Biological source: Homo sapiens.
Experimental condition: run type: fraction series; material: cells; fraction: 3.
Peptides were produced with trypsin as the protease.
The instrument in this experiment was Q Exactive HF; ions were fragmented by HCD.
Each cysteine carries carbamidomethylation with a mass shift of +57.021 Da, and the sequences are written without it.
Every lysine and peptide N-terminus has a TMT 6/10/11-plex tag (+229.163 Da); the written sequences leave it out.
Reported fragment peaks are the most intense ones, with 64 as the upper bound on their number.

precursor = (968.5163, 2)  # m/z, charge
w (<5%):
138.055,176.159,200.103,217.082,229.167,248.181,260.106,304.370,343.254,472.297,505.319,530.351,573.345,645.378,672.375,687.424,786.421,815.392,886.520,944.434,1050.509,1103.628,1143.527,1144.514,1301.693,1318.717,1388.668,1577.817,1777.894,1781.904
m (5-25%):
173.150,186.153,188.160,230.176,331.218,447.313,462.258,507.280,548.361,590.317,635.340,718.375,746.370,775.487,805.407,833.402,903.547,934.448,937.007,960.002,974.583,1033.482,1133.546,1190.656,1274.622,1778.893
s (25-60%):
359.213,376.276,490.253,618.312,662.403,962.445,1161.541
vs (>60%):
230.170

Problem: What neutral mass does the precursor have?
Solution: Computed: 1935.018 Da. Method: (m/z − 1.00728) × 2.

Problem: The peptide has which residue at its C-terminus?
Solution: It is lysine (K).

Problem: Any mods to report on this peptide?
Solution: No, nothing to report.

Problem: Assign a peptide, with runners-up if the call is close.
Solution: EMQQSEAQINTAK (confidence 99%)

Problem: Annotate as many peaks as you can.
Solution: int. AQ = 200.103, int. SE = 217.082, intact tag = 230.170, int. MQ = 260.106, a1 = 331.218, b1 = 359.213, y1 = 376.276, y2 = 447.313, a2 = 462.258, b2 = 490.253, y3-H2O = 530.351, y3 = 548.361, a3 = 590.317, b3 = 618.312, y4-NH3 = 645.378, y4 = 662.403, a4 = 718.375, b4 = 746.370, y5 = 775.487, a5 = 805.407, b5-H2O = 815.392, b5 = 833.402, y6-NH3 = 886.520, y6 = 903.547, a6 = 934.448, b6-H2O = 944.434, p-NH3^2 = 960.002, b6 = 962.445, y7 = 974.583, b7 = 1033.482, y8 = 1103.628, a8 = 1133.546, b8-H2O = 1143.527, b8-NH3 = 1144.514, b8 = 1161.541, y9 = 1190.656, b9 = 1274.622, y10-NH3 = 1301.693, y10 = 1318.717, b10 = 1388.668, y12 = 1577.817

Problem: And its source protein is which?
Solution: Probable ATP-dependent RNA helicase DDX27 (DDX27, Q96GQ7), residues 591 to 603.